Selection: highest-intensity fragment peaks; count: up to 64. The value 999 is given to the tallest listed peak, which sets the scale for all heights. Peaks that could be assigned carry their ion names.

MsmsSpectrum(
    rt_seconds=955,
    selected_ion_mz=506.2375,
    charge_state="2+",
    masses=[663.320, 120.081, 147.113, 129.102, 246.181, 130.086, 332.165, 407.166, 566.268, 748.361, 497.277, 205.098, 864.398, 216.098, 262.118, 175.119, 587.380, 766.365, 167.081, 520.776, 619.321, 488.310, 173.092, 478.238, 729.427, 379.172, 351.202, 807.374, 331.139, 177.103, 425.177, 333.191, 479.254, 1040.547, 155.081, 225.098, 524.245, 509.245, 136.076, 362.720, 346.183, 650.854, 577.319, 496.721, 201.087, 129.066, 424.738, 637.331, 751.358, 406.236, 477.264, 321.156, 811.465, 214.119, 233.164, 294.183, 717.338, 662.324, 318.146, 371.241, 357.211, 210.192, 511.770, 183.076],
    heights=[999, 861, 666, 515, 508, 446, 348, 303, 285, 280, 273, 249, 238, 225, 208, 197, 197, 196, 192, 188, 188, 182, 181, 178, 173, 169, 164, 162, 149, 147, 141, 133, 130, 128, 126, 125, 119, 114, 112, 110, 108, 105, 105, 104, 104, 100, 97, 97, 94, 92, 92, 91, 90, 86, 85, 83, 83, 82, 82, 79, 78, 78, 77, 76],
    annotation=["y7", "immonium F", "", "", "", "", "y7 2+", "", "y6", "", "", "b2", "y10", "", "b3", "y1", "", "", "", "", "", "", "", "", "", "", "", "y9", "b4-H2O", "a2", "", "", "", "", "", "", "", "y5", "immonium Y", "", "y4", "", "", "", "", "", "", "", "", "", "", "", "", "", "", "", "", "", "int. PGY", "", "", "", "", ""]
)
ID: FGGSPGYGGGR (0.99)
Calculated monoisotopic mass: 1010.4570 Da | Error: +3.4 ppm | Share of listed intensity explained: 34% | Bonds covered: 8 of 10 | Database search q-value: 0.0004 | From protein: Heterogeneous nuclear ribonucleoproteins A2/B1 (HNRNPA2B1, P22626) | Taxon: Homo sapiens | Neutral mass: 1010.460 Da | Termini: one end was not made by the enzyme

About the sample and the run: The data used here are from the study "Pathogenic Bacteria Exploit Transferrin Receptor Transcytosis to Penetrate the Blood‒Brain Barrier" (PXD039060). The sample was prepared from Homo sapiens. Enzyme used for proteolysis: trypsin. MS instrument: Q Exactive HF | fragmentation: HCD.